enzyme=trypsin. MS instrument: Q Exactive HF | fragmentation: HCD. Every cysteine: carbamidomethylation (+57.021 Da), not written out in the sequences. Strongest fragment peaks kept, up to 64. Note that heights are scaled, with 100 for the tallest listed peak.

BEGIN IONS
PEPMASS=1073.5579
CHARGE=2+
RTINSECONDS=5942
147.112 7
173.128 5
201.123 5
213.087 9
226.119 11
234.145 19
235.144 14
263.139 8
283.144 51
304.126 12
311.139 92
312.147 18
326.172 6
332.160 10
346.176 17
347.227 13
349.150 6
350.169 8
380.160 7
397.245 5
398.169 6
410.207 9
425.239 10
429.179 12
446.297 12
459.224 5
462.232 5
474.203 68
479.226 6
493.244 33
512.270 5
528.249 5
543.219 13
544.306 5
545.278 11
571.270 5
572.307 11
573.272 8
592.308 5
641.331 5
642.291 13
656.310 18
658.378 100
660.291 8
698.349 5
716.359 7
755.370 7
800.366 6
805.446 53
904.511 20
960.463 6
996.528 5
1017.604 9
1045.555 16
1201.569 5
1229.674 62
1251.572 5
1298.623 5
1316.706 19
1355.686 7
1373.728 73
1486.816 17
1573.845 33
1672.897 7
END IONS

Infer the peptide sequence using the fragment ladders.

For the precursor at m/z 1073.5579 in charge state 2+, the neutral mass is 2145.101 Da.

Take water plus a proton (19.018) as the start and read the y series from the C-terminus:
y1 147.112: +128.094 = K
y2 234.145: +87.033 = S
y3 347.227: +113.082 = L/I
y4 446.297: +99.070 = V
y6 658.378: +212.081 = tentatively D + P, order unknown
y7 805.446: +147.068 = F
y8 904.511: +99.065 = V
y9 1017.604: +113.093 = L/I
y11 1229.674: +212.070 = tentatively D + P, order unknown
y12 1316.706: +87.032 = S
y13 1373.728: +57.022 = G
y14 1486.816: +113.088 = L/I
y15 1573.845: +87.029 = S
y16 1672.897: +99.052 = V
From the last y ion to the intact peptide (MH+): 473.21 = a stretch of undetermined residues

b ladder, starting at 1.007 for a proton, read from the N-terminus:
b2 311.139: +310.132 = tentatively F + Y, order unknown
b3 474.203: +163.064 = Y
b4 573.272: +99.069 = V

These steps get as far as [310.132]YVSLGS[212.070]LVF[212.081]VLSK, leaving the gaps open. Read L as L or I.

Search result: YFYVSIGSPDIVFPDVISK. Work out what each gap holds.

310.132 Da is YF, whose residues add up to 310.132.
212.070 Da is PD, whose residues add up to 212.080.
212.081 Da is PD, whose residues add up to 212.080.
The whole peptide comes to 2145.103 Da, against 2145.101 measured.

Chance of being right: 99%
Marked peaks:
147.112,y1
173.128,int. SI-CO
201.123,int. SI
213.087,int. PD
234.145,y2
235.144,int. YV-CO
263.139,int. YV
283.144,a2
311.139,b2
326.172,int. PDI
332.160,int. YVS-H2O
347.227,y3
350.169,int. YVS
410.207,int. FYV
425.239,int. PDIV
446.297,y4
459.224,int. VFPD
474.203,b3
512.270,int. PDVIS
545.278,a4
572.307,int. PDIVF
573.272,b4
642.291,b5-H2O
658.378,y6
755.370,b6-H2O
805.446,y7
904.511,y8
1017.604,y9
1229.674,y11
1316.706,y12
1373.728,y13
1486.816,y14
1573.845,y15
1672.897,y16